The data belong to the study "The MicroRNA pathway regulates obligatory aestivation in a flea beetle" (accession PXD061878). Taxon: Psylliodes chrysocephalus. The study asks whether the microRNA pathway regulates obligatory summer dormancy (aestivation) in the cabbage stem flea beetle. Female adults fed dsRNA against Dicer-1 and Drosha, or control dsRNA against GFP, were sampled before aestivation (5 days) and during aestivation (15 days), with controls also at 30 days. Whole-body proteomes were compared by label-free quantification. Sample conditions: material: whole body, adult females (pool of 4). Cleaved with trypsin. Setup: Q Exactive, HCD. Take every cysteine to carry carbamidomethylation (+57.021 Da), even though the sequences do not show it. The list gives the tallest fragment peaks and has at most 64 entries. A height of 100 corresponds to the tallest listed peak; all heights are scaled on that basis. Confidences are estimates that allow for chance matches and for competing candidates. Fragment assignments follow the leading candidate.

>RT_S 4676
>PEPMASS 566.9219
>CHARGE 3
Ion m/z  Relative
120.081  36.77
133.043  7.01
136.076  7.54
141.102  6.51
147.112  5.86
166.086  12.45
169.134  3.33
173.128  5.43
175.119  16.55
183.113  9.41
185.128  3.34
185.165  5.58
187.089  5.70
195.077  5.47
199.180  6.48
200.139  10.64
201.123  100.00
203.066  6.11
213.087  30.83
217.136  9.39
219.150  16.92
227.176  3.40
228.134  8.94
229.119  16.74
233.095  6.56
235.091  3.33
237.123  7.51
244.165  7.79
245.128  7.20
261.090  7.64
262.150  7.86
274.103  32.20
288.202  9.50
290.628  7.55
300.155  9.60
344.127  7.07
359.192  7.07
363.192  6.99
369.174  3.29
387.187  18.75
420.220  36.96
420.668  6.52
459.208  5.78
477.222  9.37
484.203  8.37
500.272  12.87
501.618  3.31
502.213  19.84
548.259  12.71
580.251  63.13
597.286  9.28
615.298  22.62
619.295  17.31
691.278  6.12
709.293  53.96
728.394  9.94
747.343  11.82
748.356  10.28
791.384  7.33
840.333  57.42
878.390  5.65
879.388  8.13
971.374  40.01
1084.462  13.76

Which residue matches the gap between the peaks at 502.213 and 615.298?
The gap amounts to 113.085; the matching residue is leucine or isoleucine (L/I) at residue mass 113.084.

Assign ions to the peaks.
201.123 -> a2; 580.251 -> y5; 840.333 -> y7; 709.293 -> y6; 971.374 -> y8; 420.220 -> y4; 274.103 -> int SDA; 615.298 -> b6; 502.213 -> b5; 387.187 -> int LSDA; 229.119 -> b2; 175.119 -> y1; 1084.462 -> y9; 300.155 -> int DAL; 597.286 -> b6-18; 484.203 -> b5-18; 262.150 -> y2; 261.090 -> int ME; 290.628 -> y5^2; 133.043 -> C(cam) immonium; 233.095 -> int ME-28; 420.668 -> y7^2; 199.180 -> int LL-28; 691.278 -> y6-18; 203.066 -> int SD; 227.176 -> int LL; 185.128 -> int AL

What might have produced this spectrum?
DLSDALLMMECGTSR - 0.98